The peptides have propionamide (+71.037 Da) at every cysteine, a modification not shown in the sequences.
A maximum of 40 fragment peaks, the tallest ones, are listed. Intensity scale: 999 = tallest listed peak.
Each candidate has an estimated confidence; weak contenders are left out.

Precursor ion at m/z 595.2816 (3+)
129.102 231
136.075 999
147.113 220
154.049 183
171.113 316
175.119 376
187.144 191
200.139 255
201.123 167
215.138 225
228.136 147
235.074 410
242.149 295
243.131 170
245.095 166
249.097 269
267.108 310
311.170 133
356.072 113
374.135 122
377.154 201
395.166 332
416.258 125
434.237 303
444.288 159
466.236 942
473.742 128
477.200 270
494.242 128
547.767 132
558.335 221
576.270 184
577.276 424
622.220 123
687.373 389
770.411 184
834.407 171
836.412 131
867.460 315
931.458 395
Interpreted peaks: 175.119 (y1 +R) | 444.288 (y4 +GIV) | 558.335 (y5 +N) | 687.373 (y6 +E) | 834.407 (y7 +M(ox)) | 931.458 (y8 +P) | 466.236 (y8(2+)) | 547.767 (y9(2+) +Y) | 235.074 (b2 +SM(ox)) | 477.200 (b4 +LE) | 576.270 (b5 +V) | 770.411 (y7-CH4SO) | 867.460 (y8-CH4SO) | 434.237 (y8-CH4SO(2+)) | 171.113 (GI internal) | 245.095 (PM(ox) internal) | 374.135 (PM(ox)E internal) | 136.075 (imm Y)
Candidate sequences:
* SM(ox)LEVNYPM(ox)ENGIVR [firm]
PTMs: oxidation on M2 and oxidation on M9 | Backbone bonds with an ion: 10 of 14 | Taxon: Bos taurus | Neutral mass: 1782.823 Da

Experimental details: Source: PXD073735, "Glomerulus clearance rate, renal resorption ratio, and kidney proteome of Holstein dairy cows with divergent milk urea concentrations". The specimen is from Bos taurus. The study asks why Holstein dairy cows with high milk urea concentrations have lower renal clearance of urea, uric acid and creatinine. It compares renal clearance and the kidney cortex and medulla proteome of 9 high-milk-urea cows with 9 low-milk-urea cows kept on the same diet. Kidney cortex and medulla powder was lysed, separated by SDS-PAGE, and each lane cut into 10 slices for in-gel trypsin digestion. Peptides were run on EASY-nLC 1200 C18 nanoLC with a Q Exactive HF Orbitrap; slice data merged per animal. Recorded for this sample: strain: German Holstein; material: kidney cortex and medulla; medium: total mixed ration, 15% crude protein. Protein digestion was performed with trypsin. MS used: Q Exactive HF.